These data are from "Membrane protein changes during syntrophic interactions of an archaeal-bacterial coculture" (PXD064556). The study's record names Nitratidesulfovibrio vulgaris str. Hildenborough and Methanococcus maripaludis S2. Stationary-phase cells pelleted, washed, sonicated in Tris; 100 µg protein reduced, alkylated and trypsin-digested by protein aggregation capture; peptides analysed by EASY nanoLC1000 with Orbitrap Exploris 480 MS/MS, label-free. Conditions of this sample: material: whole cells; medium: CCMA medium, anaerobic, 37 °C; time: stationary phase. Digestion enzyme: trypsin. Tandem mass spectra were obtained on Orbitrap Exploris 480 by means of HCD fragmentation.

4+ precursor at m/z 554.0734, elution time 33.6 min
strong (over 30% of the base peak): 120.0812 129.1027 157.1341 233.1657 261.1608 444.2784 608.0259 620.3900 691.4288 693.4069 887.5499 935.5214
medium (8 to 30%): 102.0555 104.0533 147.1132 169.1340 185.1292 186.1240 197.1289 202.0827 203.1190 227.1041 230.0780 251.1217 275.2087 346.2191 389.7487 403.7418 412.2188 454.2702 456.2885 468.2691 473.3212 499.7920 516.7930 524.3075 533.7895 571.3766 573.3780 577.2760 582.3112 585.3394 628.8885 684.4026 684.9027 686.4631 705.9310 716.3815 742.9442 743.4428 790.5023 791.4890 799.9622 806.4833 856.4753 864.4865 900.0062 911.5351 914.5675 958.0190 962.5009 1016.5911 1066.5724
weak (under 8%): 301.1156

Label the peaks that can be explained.
m/z 147.1132: y1 +K
m/z 473.3212: y4 +AVR
m/z 620.3900: y5 +F
m/z 691.4288: y6 +A
m/z 346.2191: y6++
m/z 790.5023: y7 +V
m/z 887.5499: y8 +P
m/z 444.2784: y8++
m/z 1016.5911: y9 +E
m/z 705.9310: y13++
m/z 911.5351: y17++
m/z 608.0259: y17+++
m/z 261.1608: b2 +LF
m/z 129.1027: y1-H2O
m/z 499.7920: y9-H2O++
m/z 1066.5724: b10-H2O
m/z 533.7895: b10-H2O++
m/z 233.1657: a2
m/z 157.1341: int LA-CO
m/z 169.1340: int PV-CO
m/z 185.1292: int LA
m/z 186.1240: int GK
m/z 197.1289: int PV
m/z 227.1041: int PE
m/z 412.2188: int PEGK
m/z 524.3075: int PLALE
m/z 585.3394: int PVAFAV
m/z 102.0555: immonium E
m/z 104.0533: immonium M
m/z 120.0812: immonium F

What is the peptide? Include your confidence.
LFMPEGKPLALEPVAFAVRK
P(correct): 99%

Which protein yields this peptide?
Amino acid ABC transporter, periplasmic amino acid-binding protein (DVU_0675, Q72EA3, Nitratidesulfovibrio vulgaris), residues 214 to 233.